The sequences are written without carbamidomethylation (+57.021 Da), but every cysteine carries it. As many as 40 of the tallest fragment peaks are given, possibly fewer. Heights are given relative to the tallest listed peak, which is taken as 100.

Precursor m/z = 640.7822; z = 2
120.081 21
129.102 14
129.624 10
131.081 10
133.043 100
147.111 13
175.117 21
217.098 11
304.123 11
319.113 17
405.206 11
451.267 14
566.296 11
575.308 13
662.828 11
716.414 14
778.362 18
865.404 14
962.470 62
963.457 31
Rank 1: SACPSPDDYLR
Certainty: near certain
Not ruled out: none found
Mods: only the fixed ones
Chemical formula: C53H81N15O20S
Calculated mass: 1279.5503 Da
Precursor error: -0.4 ppm
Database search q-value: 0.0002
Source protein: DegV domain-containing protein SP_0742 (SP_0742, Q97RQ6)
Residues: 63-73
Precursor neutral mass: 1279.550 Da
Interpreted peaks: 133.04 is imm C(cam), 962.47 is y8, 175.12 is y1, 778.36 is y6, 319.11 is b3, 865.40 is y7, 451.27 is y3, 566.30 is y4, 131.08 is a2

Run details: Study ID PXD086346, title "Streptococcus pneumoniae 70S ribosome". Source species: Streptococcus pneumoniae TIGR4. Sample details: strain: TIGR4; material: purified 70S ribosome; extract: in-gel trypsin digest, three gel slices. The digestion used trypsin. Tandem mass spectra were obtained on Q Exactive HF.